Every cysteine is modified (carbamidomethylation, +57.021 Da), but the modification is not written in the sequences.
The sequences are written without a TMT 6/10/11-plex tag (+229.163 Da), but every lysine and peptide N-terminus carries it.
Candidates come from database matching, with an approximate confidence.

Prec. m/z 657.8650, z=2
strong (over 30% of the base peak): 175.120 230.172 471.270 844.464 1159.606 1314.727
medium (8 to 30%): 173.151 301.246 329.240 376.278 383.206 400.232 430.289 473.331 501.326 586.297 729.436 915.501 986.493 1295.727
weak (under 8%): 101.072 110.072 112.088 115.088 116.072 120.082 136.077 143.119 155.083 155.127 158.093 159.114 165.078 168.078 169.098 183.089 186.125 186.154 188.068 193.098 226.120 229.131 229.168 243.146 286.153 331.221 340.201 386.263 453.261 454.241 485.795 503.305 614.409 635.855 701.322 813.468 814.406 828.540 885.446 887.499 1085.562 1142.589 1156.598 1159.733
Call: VTALDDAPGAR, probability 99%
Mass error: +0.9 ppm; Bond coverage: 8 of 10; Measured neutral mass: 1313.715 Da
Fragment assignments:
1314.727 → p
471.270 → y5
230.172 → intact tag
844.464 → b6
175.120 → y1
329.240 → b1
383.206 → y4-NH3
586.297 → y6
301.246 → a1
729.436 → b5
986.493 → y10
400.232 → y4
915.501 → b7
501.326 → b3
473.331 → a3
430.289 → b2
158.093 → y1-NH3
226.120 → APG internal
112.088 → R-NH3 immonium
614.409 → b4
155.083 → PG internal
454.241 → y5-NH3
885.446 → y9
169.098 → AP internal
286.153 → y3-NH3
701.322 → y7
229.131 → y2-NH3
814.406 → y8

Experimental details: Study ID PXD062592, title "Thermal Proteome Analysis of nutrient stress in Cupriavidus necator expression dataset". The material is from Cupriavidus necator H16. The sample: strain: H16; material: cells. Proteins were digested with trypsin. Measured on Q Exactive. Note that fragments of known charge are reported as if singly charged.